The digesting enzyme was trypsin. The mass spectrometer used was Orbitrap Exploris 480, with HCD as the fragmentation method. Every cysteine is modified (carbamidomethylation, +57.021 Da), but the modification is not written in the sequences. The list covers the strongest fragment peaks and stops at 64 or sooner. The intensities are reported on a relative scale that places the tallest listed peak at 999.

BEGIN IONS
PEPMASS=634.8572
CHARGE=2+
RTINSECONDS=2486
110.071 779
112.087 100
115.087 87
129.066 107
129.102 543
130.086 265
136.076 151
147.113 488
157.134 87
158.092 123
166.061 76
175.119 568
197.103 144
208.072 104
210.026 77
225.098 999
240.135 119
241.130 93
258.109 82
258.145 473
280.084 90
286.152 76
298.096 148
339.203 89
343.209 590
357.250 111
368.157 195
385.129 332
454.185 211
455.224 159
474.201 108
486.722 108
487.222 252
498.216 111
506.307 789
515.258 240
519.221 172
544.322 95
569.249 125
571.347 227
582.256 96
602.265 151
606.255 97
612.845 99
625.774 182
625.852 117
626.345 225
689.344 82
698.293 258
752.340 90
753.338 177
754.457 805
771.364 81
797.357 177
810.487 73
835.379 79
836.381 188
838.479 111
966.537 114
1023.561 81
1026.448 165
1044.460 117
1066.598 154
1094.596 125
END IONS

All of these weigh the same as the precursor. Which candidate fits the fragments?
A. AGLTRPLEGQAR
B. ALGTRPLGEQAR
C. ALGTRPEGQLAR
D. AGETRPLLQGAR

AGETRPLLQGAR, choice D. Matched b and y ion counts: 5 for A, 3 for B, 4 for C and 11 for D.

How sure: confident, 99%
Fragment annotation: 112.087 -> immonium R-NH3; 129.066 -> b(2); 158.092 -> y(1)-NH3; 175.119 -> y(1); 258.109 -> b(3); 286.152 -> y(3)-NH3; 506.307 -> y(9)++; 515.258 -> b(5); 544.322 -> y(5); 625.852 -> p-H2O++; 626.345 -> p-NH3++; 754.457 -> y(7); 810.487 -> a(8); 838.479 -> b(8); 966.537 -> b(9); 1023.561 -> b(10); 1066.598 -> a(11); 1094.596 -> b(11)